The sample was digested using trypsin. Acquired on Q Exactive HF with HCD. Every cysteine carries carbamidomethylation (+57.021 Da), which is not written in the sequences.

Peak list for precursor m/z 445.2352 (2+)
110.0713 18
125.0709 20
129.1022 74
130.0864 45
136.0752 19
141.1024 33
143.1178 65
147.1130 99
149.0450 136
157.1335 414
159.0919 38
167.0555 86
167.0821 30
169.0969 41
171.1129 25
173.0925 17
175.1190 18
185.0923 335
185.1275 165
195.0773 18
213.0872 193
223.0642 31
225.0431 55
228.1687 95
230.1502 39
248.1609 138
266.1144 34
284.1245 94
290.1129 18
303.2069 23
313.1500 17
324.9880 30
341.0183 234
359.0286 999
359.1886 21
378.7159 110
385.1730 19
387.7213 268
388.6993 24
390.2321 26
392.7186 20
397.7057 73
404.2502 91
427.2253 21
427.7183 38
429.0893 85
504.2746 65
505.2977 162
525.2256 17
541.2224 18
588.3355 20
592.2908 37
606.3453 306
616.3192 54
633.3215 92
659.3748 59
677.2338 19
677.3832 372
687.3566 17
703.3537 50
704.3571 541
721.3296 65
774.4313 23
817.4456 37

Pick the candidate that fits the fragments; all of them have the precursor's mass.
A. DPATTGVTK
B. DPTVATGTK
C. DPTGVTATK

A

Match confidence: very strong
Fragment annotation: y1-H2O at 129.1022, y1-NH3 at 130.0864, y1 at 147.1130, a2 at 185.0923, b2-H2O at 195.0773, b2 at 213.0872, y2-H2O at 230.1502, y2 at 248.1609, b3-H2O at 266.1144, b3 at 284.1245, y8-H2O(2+) at 378.7159, b4 at 385.1730, y8(2+) at 387.7213, y4 at 404.2502, y5 at 505.2977, b6-H2O at 525.2256, y6-H2O at 588.3355, y6 at 606.3453, y7-H2O at 659.3748, y7 at 677.3832, y8 at 774.4313